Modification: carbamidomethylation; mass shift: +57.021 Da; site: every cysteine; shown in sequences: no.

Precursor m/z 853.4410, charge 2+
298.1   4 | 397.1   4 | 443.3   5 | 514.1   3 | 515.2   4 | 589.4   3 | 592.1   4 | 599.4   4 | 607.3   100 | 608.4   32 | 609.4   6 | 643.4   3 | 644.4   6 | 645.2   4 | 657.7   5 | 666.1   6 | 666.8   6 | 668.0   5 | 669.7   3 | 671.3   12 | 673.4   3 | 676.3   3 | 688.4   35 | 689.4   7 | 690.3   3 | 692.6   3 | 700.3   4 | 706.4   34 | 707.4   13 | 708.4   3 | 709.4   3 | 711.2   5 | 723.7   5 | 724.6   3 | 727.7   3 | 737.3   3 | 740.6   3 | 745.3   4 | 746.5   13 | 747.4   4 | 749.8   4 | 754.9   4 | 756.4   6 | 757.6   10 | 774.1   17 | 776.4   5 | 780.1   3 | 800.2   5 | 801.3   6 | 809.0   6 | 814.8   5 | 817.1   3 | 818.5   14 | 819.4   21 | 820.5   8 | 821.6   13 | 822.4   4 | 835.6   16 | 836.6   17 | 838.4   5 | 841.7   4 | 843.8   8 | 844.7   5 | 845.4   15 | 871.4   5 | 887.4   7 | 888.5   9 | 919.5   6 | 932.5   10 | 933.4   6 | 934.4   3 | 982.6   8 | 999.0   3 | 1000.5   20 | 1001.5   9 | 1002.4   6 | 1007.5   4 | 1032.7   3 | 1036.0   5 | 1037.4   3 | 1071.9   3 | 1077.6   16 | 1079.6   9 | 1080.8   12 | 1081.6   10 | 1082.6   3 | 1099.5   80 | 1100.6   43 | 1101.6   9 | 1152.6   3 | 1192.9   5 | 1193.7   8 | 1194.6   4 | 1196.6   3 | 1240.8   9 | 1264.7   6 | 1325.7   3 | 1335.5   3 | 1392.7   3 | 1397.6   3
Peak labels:
y5: 607.3
y6 +V: 706.4
y7 +L: 819.4
y8 +I: 932.5
y9 +M(+15.99): 1079.6
y12 +EAL: 1392.7
b4: 443.3
b5 +A: 514.1
b8 +LM(+15.99)I: 887.4
b9 +L: 1000.5
b10 +V: 1099.5
b11 +P: 1196.6
b12 +E: 1325.7
b9-H2O: 982.6
a6: 599.4
y5 13C: 608.4
y6 13C: 707.4
y7 13C: 820.5
y8 13C: 933.4
b9 13C: 1001.5
b10 13C: 1100.6
What it could be:
  SPEEALM(+15.99)ILVPEAYK | 99%
Modified residues: oxidation on M7
Share of listed intensity explained: 46%
Bonds covered: 10 of 14
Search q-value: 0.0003
Source protein: glutamate synthase (ferredoxin) (KP509_38G027700, A0A8T2Q2J3)
Protein positions: 389-403
Taxon: Ceratopteris richardii
Precursor neutral mass: 1704.867 Da
Order not shown by the fragments: S1-E3, A13-K15

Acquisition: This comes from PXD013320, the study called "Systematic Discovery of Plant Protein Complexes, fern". Taxonomy: Ceratopteris richardii. Sample details: run type: fraction series; material: frond extract; extract: native extract, size exclusion chromatography. The protease here was trypsin. Acquisition was done on Orbitrap Fusion. Low-resolution MS/MS; allow 0.5 m/z on fragment masses.